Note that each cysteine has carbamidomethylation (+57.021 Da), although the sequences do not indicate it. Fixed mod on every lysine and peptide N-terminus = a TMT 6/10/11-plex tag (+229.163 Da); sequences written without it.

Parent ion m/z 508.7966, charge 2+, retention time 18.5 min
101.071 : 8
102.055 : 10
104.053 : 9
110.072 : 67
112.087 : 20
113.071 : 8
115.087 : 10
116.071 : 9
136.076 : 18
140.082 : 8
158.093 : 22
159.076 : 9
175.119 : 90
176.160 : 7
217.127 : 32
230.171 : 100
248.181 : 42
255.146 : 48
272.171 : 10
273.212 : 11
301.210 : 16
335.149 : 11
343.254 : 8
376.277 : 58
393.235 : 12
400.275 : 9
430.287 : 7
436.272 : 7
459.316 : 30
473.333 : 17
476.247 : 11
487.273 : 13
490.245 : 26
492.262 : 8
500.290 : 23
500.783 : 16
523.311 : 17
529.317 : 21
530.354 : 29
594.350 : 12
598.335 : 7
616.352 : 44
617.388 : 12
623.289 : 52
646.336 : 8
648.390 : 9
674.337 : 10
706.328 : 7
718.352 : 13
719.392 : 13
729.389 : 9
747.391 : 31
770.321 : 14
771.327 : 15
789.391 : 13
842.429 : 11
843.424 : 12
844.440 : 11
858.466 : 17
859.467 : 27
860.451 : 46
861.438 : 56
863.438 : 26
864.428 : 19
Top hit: LGTFHGR - strong, 95%
Calculated mass: 1015.5766 Da
Error: +2.0 ppm
Intensity explained: 26%
Bond coverage: 4 of 6
Observed mass: 1015.579 Da
Order not shown by the fragments: T3-F4, H5-G6
Labelled peaks: y1 = 175.12, y6 = 674.34, b1 = 343.25, b2 = 400.28, b4 = 648.39, y1-NH3 = 158.09, a3 = 473.33, H immonium = 110.07, R-NH3 immonium = 112.09, intact tag = 230.17
Probable co-eluting peptide: AVESMPR (2+, m/z 509.78): y2 = 272.17, y4 = 490.25, b3 = 529.32, b4 = 616.35, y6 = 718.35, b5 = 747.39, b6 = 844.44

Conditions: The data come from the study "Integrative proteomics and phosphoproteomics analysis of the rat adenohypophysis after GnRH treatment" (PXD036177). In terms of species, the sample is from Rattus norvegicus. Recorded for this sample: material: adenohypophysis; multiplexed conditions: negative control and GnRH (gonadorelin) treated. Protease for the digest: trypsin. Measured on Q Exactive HF (HCD).